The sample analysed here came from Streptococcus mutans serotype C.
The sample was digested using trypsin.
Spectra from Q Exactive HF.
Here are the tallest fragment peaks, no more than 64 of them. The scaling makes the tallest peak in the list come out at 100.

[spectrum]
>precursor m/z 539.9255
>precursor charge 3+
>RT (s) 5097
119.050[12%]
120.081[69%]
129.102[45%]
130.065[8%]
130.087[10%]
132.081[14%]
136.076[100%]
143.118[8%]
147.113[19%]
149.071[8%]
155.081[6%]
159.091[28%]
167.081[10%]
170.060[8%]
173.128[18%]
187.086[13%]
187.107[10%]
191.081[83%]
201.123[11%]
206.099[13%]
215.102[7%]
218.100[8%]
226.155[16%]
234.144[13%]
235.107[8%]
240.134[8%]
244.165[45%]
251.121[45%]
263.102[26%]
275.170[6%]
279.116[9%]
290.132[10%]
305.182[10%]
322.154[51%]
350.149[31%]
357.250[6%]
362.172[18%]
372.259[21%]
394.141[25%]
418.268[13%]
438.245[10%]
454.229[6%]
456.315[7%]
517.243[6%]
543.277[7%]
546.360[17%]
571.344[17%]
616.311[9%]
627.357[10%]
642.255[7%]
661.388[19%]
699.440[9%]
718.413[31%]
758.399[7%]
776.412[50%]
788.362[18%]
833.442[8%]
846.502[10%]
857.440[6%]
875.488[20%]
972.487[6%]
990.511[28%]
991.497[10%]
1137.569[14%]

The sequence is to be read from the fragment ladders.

Precursor m/z 539.9255, charge 3+, neutral mass 1616.755 Da.

The y ladder begins at 19.018 (water plus a proton) and is read from the C-terminus:
y1 147.113: +128.095 = K
y2 234.144: +87.031 = S
y3 305.182: +71.038 = A
y4 418.268: +113.086 = L/I
y5 546.360: +128.092 = K
y6 661.388: +115.028 = D
y7 776.412: +115.024 = a gap consistent with D
y8 875.488: +99.076 = V
y9 990.511: +115.023 = D
y10 1137.569: +147.058 = F
Remaining mass between the last y ion and MH+: 480.19 = an unresolved gap

These steps get as far as [480.19]FDV[115.024]DKLASK, leaving the gaps open. L is written for L/I.

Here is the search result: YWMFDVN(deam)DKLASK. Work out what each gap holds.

YWM weighs 480.183, for the gap of 480.19.
N(deam) weighs 115.027, for the gap of 115.024.
The whole peptide comes to 1616.754 Da, against 1616.755 measured.

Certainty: high
Peak labels: 136.076 = Y immonium, 120.081 = F immonium, 322.154 = a2, 776.412 = y7, 129.102 = y1-H2O, 251.121 = int MF-CO, 350.149 = b2, 159.091 = W immonium, 990.511 = y9, 263.102 = int FD, 394.141 = int MFD, 875.488 = y8, 147.113 = y1, 661.388 = y6, 362.172 = int FDV, 546.360 = y5, 1137.569 = y10, 234.144 = y2, 418.268 = y4, 201.123 = y4-NH3^2, 130.087 = y1-NH3, 438.245 = y8^2, 187.107 = int DV-CO, 305.182 = y3, 279.116 = int MF, 235.107 = int FD-CO, 758.399 = y7-H2O, 215.102 = int DV